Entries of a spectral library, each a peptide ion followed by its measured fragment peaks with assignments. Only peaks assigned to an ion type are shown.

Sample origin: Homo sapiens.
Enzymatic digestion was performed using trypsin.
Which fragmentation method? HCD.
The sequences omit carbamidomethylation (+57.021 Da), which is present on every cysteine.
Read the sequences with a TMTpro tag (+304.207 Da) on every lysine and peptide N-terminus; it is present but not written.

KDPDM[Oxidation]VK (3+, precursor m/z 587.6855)
305.22 15 intact tag
426.78 100 b2 2+
451.32 36 y1
532.82 33 b4 2+
550.39 13 y2
566.35 37 prec-CH4SO 3+
633.43 32 y3-CH4SO
697.42 37 y3
748.45 5 y4-CH4SO
845.51 72 y5-CH4SO
852.54 25 b2
909.50 28 y5
960.53 8 y6-CH4SO
1064.62 7 b4
P(correct): 98%

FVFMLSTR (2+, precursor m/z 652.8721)
120.08 29 Imm-F
158.09 32 y1-NH3
175.12 100 y1
259.14 23 y2-NH3
276.17 15 y2
305.22 23 intact tag
346.17 20 y3-NH3
378.18 18 VFM internal
452.28 50 b1
551.35 51 b2
607.33 9 y5
698.42 88 b3
754.39 26 y6
829.46 54 b4
853.46 27 y7
942.55 10 b5
P(correct): 99%

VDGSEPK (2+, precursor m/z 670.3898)
305.21 17 intact tag
376.29 15 a1
404.28 24 b1
451.32 8 y1
519.31 35 b2
530.36 1 y2-H2O
548.37 100 y2
576.33 6 b3
635.37 5 a4
645.35 2 b4-H2O
659.40 6 y3-H2O
661.39 4 prec-H2O 2+
663.36 16 b4
677.41 7 y3
764.41 15 a5
774.40 7 b5-H2O
792.41 55 b5
803.46 2 y5-H2O
821.47 30 y5
889.46 3 b6
918.48 2 y6-H2O
936.49 19 y6
P(correct): 99%

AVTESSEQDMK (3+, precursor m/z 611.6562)
147.08 4 SS-CO internal
157.06 7 SS-H2O internal
175.07 3 SS internal
189.09 10 ES-CO internal
199.07 18 ES-H2O internal
213.09 5 TE-H2O internal
217.08 14 ES internal
231.10 5 TE internal
244.09 12 QD internal
305.21 14 intact tag
348.26 5 a1
376.25 39 b1
404.22 9 y4-H2O 2+
447.33 5 a2
451.32 100 y1
475.32 60 b2
548.37 3 a3
558.36 27 b3-H2O
576.37 48 b3
582.36 57 y2
677.41 9 a4
687.40 7 b4-H2O
697.39 53 y3
705.41 57 b4
764.45 5 a5
774.43 20 b5-H2O
792.44 29 b5
807.43 3 y4-H2O
808.42 14 y4-NH3
825.44 15 y4
851.48 4 a6
861.46 25 b6-H2O
879.47 14 b6
980.52 4 a7
990.51 4 b7-H2O
1008.51 13 b7
P(correct): 99%

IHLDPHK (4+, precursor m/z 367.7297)
110.07 100 Imm-H
207.12 7 PH-CO internal
223.15 3 HL-CO internal
235.12 13 PH internal
251.15 3 HL internal
278.18 20 b2 2+
294.69 42 y2 2+
305.22 15 intact tag
334.73 2 b3 2+
343.22 12 y3 2+
390.30 12 a1
392.24 19 b4 2+
418.30 47 b1
451.32 29 y1
527.36 3 a2
555.36 15 b2
588.38 5 y2
685.43 2 y3
783.47 2 b4
P(correct): 98%